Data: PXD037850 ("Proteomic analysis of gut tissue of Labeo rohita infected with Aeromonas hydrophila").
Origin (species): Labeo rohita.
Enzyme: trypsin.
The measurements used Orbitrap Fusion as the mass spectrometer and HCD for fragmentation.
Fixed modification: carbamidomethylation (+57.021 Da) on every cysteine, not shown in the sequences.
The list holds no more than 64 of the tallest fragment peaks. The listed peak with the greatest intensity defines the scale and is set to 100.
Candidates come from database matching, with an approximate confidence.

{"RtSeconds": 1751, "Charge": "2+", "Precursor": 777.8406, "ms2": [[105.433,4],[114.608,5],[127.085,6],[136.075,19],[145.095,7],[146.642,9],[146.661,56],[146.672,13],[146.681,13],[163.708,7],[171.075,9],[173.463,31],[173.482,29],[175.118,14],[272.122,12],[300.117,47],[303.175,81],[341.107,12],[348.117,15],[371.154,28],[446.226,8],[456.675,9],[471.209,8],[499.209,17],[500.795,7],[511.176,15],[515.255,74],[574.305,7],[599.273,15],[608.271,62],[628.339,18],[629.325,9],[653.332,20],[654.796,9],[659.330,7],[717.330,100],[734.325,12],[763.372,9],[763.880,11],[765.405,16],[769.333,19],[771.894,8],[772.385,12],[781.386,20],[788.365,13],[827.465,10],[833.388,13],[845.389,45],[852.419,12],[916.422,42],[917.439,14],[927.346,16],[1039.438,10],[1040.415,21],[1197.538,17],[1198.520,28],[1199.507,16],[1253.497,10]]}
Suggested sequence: DNQSTDEHLPDQR - 99%
Formula: C61H95N21O27; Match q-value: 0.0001; Source protein: Nidogen-2 isoform X1 (ROHU_011376, A0A498LTT6); Protein positions: 2063-2075; Organism: Labeo rohita
What each peak is:
- 303.175: y2
- 515.255: y4
- 1040.415: b9
- 769.333: prec-NH3++
- 628.339: y5
- 1197.538: y10
- 765.405: y6
- 927.346: b8
- 599.273: y10++
- 175.118: y1
- 341.107: b3-NH3
- 654.796: y11-NH3++